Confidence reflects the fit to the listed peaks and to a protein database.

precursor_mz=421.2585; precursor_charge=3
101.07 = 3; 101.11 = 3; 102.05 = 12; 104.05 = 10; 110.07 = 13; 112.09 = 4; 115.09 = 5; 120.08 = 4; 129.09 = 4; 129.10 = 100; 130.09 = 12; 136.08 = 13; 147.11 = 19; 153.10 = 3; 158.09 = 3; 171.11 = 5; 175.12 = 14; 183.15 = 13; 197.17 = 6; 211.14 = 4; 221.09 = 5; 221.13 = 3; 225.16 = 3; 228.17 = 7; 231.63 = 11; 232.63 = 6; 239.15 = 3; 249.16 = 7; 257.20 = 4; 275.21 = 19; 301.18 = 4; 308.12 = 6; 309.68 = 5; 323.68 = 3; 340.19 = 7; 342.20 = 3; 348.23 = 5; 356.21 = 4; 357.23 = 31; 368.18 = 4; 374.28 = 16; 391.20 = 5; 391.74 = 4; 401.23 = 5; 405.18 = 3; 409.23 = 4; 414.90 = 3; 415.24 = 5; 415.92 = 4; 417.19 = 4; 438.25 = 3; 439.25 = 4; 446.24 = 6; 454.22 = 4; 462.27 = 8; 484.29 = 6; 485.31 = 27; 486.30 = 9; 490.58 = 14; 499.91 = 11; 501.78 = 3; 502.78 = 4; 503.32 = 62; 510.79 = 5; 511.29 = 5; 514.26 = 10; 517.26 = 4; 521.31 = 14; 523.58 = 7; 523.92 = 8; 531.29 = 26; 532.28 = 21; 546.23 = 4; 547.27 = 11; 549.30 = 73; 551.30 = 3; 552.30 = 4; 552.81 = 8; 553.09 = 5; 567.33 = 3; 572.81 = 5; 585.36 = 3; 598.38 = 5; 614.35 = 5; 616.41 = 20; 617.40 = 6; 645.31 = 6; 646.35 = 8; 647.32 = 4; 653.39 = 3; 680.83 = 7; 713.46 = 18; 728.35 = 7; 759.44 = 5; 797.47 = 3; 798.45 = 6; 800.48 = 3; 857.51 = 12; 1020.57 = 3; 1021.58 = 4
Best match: KIYGSPIEVKK
Estimated confidence: strong
PTMs: none | Molecular formula: C59H100N14O16 | Explained intensity: 66% | Bond coverage: 10 of 10 | Species: Akkermansia muciniphila | Measured neutral mass: 1260.754 Da | Order not shown by the fragments: none
Peaks accounted for:
a1+	101.11
E immonium	102.05
y1-H2O+	129.10
y1-NH3+	130.09
Y immonium	136.08
y1+	147.11
internal PI-CO	183.15
internal PI	211.14
internal YG	221.09
b2-NH3+	225.16
internal VK	228.17
b4++	231.63
y2-H2O+	257.20
y2+	275.21
internal YGS	308.12
b6++	323.68
internal PIE	340.19
internal IEV	342.20
y6-H2O++	348.23
y6++	357.23
y3+	374.28
y7-H2O++	391.74
internal YGSP	405.18
internal PIEV	439.25
b4+	462.27
y4-H2O+	485.31
y9-H2O++	501.78
y4+	503.32
y9++	510.79
a5+	521.31
b5-H2O+	531.29
b5-NH3+	532.28
b5+	549.30
y10++	567.33
y5+	616.41
b6+	646.35
y6+	713.46
b7+	759.44
y7+	800.48
y8+	857.51
y9+	1020.57
y9+ isotope	1021.58

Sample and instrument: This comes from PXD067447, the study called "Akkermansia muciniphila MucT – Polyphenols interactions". Taxon: Akkermansia muciniphila ATCC BAA-835. Sample conditions: strain: MucT (ATCC BAA-835); material: cells; medium: basal medium; treatment: vehicle control; time: 21 h. Digested with trypsin. Mass spectrometer Orbitrap Exploris 480, fragmentation HCD.